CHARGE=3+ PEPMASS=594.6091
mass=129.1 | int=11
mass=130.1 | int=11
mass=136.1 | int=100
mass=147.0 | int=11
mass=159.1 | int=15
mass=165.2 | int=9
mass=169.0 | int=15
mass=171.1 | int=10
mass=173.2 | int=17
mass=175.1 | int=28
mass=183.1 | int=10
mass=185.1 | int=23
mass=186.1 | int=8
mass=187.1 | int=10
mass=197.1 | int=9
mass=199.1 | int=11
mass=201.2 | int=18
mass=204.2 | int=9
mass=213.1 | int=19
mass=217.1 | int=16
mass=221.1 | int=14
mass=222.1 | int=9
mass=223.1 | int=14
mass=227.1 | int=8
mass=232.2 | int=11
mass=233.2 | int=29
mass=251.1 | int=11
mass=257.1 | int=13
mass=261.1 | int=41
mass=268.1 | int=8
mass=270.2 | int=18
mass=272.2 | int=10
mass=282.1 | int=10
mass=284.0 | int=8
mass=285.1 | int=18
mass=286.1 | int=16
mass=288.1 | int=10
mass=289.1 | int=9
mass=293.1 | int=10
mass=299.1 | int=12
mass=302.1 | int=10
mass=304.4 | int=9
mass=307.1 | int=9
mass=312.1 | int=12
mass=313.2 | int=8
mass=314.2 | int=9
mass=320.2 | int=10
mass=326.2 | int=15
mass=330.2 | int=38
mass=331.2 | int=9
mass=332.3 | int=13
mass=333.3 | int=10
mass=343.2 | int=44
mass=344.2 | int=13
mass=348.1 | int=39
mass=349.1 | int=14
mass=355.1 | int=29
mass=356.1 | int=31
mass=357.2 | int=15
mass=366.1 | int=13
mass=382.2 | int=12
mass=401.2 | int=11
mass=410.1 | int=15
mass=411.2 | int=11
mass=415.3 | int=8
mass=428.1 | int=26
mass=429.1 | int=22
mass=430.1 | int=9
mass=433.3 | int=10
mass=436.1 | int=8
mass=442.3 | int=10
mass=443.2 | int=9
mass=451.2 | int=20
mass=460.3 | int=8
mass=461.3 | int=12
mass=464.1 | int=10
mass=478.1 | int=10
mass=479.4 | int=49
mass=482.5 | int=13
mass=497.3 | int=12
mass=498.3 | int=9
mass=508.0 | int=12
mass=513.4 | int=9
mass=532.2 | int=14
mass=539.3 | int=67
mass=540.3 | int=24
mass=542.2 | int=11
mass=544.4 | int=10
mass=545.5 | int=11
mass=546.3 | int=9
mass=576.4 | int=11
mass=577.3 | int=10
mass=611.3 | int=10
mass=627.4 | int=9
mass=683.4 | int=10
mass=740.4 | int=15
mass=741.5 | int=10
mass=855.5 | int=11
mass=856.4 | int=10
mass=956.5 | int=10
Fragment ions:
- 539.3: y5+
- 343.2: y3+
- 348.1: b3+
- 175.1: y1+
- 540.3: y5+ isotope
- 740.4: y8+
- 326.2: y3-NH3+
- 542.2: b5-H2O+
- 442.3: y4+
- 956.5: y10+
- 683.4: y7+
Best hit: SMEVLS[Phospho]VTDGGSPVPAR
Chance of being right: 50%
Other possibilities: S[Phospho]MEVLSVTDGGSPVPAR (prob. 40%); SMEVLSVT[Phospho]DGGSPVPAR (prob. 5%)
These differ only in where the modification sits.
Protein's organism: Mus musculus

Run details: Taxon: Mus musculus. The data come from Orbitrap Fusion Lumos. Expect fragment mass errors of up to 0.5 m/z.